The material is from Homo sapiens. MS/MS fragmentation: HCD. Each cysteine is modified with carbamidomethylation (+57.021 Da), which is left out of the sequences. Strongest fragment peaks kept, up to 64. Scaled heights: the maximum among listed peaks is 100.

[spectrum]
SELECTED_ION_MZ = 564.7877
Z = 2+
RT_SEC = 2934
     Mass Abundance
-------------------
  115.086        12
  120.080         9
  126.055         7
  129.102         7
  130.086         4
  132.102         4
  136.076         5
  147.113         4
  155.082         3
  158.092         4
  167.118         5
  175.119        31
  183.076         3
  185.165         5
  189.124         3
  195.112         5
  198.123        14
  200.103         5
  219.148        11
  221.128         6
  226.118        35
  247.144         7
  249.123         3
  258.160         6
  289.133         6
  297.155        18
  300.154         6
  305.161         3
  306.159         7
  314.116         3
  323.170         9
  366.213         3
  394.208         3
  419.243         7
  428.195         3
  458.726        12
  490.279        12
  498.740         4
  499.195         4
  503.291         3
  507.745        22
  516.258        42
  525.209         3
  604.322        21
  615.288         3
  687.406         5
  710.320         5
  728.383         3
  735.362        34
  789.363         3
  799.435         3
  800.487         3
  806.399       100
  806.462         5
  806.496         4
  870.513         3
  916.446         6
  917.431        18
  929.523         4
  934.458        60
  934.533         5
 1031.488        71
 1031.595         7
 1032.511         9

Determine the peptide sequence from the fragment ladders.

A precursor at m/z 564.7877 with charge 2+ means a neutral mass of 1127.561 Da.

y ladder as read from the C-terminus, with water plus a proton (19.018) as the base:
y1 175.119: +156.101 = R
y2 306.159: +131.040 = M
y3 419.243: +113.084 = L/I
y4 490.279: +71.036 = A
y5 604.322: +114.043 = N
y6 735.362: +131.040 = M
y7 806.399: +71.037 = A
y8 934.458: +128.059 = Q
Mass difference, last y ion to MH+: 194.11 = a mass that would fit P + P

Beginning at a proton (1.007), read the b ions from the N-terminus:
b2 195.112: +194.105 = a mass that would fit P + P
b3 323.170: +128.058 = Q
b4 394.208: +71.038 = A

These singly charged ions give only part of the sequence: [194.105]QAMNALMR. Each L may be isoleucine.

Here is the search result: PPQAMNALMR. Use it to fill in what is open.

Gap 194.105 -> PP (194.106)
Total: 1127.558 Da calculated, 1127.561 Da from the precursor.

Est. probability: 99%
Fragment assignments: 158.092 [y1-NH3], 167.118 [a2], 175.119 [y1], 195.112 [b2], 198.123 [internal PQ-CO], 200.103 [internal QA], 226.118 [internal PQ], 289.133 [y2-NH3], 297.155 [internal PQA], 305.161 [b3-H2O], 306.159 [y2], 323.170 [b3], 366.213 [a4], 394.208 [b4], 419.243 [y3], 428.195 [internal PQAM], 490.279 [y4], 507.745 [y9-NH3++], 516.258 [y9++], 604.322 [y5], 735.362 [y6], 806.399 [y7], 917.431 [y8-NH3], 934.458 [y8]